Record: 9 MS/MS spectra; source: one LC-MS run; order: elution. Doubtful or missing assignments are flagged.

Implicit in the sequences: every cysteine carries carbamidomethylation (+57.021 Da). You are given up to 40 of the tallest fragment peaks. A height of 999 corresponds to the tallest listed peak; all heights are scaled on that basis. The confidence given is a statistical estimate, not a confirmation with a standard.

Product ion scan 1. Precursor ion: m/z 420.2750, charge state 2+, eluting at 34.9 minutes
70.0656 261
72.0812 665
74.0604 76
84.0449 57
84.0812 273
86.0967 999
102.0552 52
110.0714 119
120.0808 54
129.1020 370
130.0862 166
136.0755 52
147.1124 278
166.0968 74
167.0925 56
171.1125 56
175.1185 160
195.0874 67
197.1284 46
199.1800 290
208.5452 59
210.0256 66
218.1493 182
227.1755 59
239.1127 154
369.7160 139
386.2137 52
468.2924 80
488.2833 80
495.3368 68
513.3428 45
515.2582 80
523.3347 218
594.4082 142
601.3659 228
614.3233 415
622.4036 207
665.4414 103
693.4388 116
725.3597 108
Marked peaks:
m/z 147.1124: y1 +K
m/z 218.1493: y2 +A
m/z 513.3428: y5 +PVV
m/z 523.3347: b5
m/z 622.4036: b6 +V
m/z 693.4388: b7 +A
m/z 129.1020: y1-H2O
m/z 130.0862: y1-NH3
m/z 495.3368: a5
m/z 594.4082: a6
m/z 665.4414: a7
m/z 171.1125: int VA
m/z 197.1284: int PV
m/z 70.0656: immonium P
m/z 72.0812: immonium V
m/z 84.0812: immonium K-NH3
m/z 86.0967: immonium L/I
Plausible peptides:
1. GRLPVVAK [0.95]
PTMs: none
Bond coverage: 4 of 7

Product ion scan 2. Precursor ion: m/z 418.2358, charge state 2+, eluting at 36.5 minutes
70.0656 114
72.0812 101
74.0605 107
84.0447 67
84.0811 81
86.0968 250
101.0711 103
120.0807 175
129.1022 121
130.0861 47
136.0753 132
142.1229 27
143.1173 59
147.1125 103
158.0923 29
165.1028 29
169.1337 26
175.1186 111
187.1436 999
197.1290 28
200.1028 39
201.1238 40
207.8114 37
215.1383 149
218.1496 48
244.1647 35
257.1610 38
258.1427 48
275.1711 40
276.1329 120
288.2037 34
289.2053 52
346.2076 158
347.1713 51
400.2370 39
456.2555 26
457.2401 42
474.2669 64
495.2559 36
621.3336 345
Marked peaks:
m/z 147.1125: y1 +K
m/z 275.1711: y2 +Q
m/z 346.2076: y3 +A
m/z 474.2669: y4 +Q
m/z 621.3336: y5 +F
m/z 215.1383: b2 +TL
m/z 129.1022: y1-H2O
m/z 130.0861: y1-NH3
m/z 257.1610: y2-H2O
m/z 258.1427: y2-NH3
m/z 456.2555: y4-H2O
m/z 457.2401: y4-NH3
m/z 197.1290: b2-H2O
m/z 74.0605: a1
m/z 187.1436: a2
m/z 200.1028: int QA
m/z 276.1329: int FQ
m/z 347.1713: int FQA
m/z 84.0447: immonium Q-NH3
m/z 84.0811: immonium K-NH3
m/z 86.0968: immonium L/I
m/z 101.0711: immonium Q
m/z 120.0807: immonium F
Plausible peptides:
1. TLFQAQK [0.99]
PTMs: none
Bond coverage: 5 of 6

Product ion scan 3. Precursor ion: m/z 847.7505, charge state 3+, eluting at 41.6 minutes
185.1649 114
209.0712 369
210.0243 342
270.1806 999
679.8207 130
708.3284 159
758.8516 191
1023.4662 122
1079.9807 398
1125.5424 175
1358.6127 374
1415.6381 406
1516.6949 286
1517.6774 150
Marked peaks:
m/z 1358.6127: y13
m/z 679.8207: y13^2+
m/z 1415.6381: y14 +G
m/z 708.3284: y14^2+
m/z 1516.6949: y15 +T
m/z 758.8516: y15^2+
m/z 1079.9807: y23^2+
m/z 270.1806: b3 +AVV
Plausible peptides:
1. AVVLNSGGANAATGPGGFQDTHATAEK [0.60]

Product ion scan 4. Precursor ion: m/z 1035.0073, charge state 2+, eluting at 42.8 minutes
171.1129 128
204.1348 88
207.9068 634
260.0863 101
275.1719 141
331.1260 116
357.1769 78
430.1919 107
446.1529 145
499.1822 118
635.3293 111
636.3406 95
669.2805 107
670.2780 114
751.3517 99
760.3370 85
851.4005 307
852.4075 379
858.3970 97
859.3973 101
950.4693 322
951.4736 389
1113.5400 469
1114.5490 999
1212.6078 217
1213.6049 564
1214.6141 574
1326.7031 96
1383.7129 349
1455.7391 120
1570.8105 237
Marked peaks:
m/z 204.1348: y2 +GK
m/z 275.1719: y3 +A
m/z 635.3293: y7
m/z 851.4005: y9 +TD
m/z 950.4693: y10 +V
m/z 1113.5400: y11 +Y
m/z 1212.6078: y12 +V
m/z 171.1129: b2 +VA
m/z 430.1919: b5 +SGD
m/z 669.2805: b8-H2O
m/z 260.0863: int SGD
m/z 331.1260: int ASGD
m/z 357.1769: int DAGL
Plausible peptides:
1. VASGDADAGLVYVTDTTSAAGK [0.90]
PTMs: none
Bond coverage: 9 of 21

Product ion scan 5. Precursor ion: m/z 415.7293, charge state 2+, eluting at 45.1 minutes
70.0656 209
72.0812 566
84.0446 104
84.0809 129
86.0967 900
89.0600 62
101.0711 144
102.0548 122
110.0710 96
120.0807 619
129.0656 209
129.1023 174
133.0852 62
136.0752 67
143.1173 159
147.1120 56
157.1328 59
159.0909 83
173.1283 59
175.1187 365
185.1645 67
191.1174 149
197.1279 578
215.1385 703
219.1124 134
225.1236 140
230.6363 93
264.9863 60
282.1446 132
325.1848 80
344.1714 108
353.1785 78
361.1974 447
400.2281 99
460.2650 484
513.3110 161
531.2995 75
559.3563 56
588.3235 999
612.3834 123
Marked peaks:
m/z 175.1187: y1 +R
m/z 361.1974: y2 +W
m/z 460.2650: y3 +V
m/z 531.2995: y4 +A
m/z 588.3235: y5 +G
m/z 344.1714: y2-NH3
m/z 225.1236: b2-H2O
m/z 282.1446: b3-H2O
m/z 353.1785: b4-H2O
m/z 102.0548: a1
m/z 215.1385: a2
m/z 101.0711: int GA-CO
m/z 129.0656: int GA
m/z 72.0812: immonium V
m/z 84.0446: immonium E-H2O
m/z 86.0967: immonium L/I
m/z 159.0909: immonium W
Plausible peptides:
1. EIGAVWR [0.99]
PTMs: none
Bond coverage: 5 of 6

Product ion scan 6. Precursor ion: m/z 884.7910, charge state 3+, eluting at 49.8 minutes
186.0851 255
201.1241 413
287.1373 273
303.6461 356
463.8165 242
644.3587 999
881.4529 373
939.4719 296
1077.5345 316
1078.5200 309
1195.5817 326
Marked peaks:
m/z 644.3587: y6
m/z 1195.5817: y11
m/z 881.4529: y17^2+
m/z 1077.5345: y21^2+
m/z 201.1241: b2 +VT
m/z 186.0851: int GQ
Plausible peptides:
1. VTGQLSSFAPDAAIVHADIDPAEISK [0.60]

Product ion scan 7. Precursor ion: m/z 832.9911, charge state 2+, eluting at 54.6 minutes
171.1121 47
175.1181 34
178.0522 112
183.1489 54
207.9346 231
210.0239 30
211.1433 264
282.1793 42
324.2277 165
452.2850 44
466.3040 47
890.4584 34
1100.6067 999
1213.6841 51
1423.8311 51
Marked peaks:
m/z 175.1181: y1 +R
m/z 1100.6067: y9
m/z 1213.6841: y10 +L
m/z 1423.8311: y12 +PL
m/z 171.1121: b2 +VA
m/z 452.2850: b5 +APL
m/z 183.1489: int PL-CO
m/z 211.1433: int PL
m/z 282.1793: int APL
m/z 324.2277: int PLL
Plausible peptides:
1. VAAPLLPLTTEVVWR [0.90]
PTMs: none
Bond coverage: 5 of 14

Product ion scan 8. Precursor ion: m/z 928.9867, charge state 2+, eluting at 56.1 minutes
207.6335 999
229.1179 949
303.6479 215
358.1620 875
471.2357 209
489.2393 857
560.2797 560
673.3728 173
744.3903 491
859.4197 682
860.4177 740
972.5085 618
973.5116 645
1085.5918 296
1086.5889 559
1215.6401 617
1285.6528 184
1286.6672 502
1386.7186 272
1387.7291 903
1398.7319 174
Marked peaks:
m/z 489.2393: y4
m/z 560.2797: y5 +A
m/z 673.3728: y6 +L
m/z 744.3903: y7 +A
m/z 859.4197: y8 +D
m/z 972.5085: y9 +L
m/z 1085.5918: y10 +L
m/z 1285.6528: y12 +AE
m/z 1386.7186: y13 +T
m/z 229.1179: b2 +VE
m/z 358.1620: b3 +E
m/z 471.2357: b4 +I
m/z 860.4177: y8 M+1
m/z 973.5116: y9 M+1
Plausible peptides:
1. VEEITAELLDALAGQER [0.99]
PTMs: none
Bond coverage: 11 of 16

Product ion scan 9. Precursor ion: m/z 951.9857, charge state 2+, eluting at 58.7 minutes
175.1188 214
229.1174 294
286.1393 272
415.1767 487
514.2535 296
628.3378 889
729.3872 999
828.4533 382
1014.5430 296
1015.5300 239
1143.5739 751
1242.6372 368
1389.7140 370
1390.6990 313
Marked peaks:
m/z 175.1188: y1 +R
m/z 628.3378: y5
m/z 729.3872: y6 +T
m/z 828.4533: y7 +V
m/z 1014.5430: y8 +W
m/z 1143.5739: y9 +E
m/z 1242.6372: y10 +V
m/z 1389.7140: y11 +F
m/z 229.1174: b2 +DL
m/z 286.1393: b3 +G
m/z 415.1767: b4 +E
m/z 514.2535: b5 +V
Plausible peptides:
1. DLGEVFVEWVTPIQDR [0.99]
PTMs: none
Bond coverage: 11 of 15

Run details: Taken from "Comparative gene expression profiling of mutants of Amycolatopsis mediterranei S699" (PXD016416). The material is from Amycolatopsis mediterranei S699. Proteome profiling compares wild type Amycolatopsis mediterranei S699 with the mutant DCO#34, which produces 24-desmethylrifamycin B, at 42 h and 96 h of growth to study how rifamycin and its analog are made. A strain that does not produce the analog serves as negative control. The sample: material: cells. The protease here was trypsin. MS used: Q Exactive.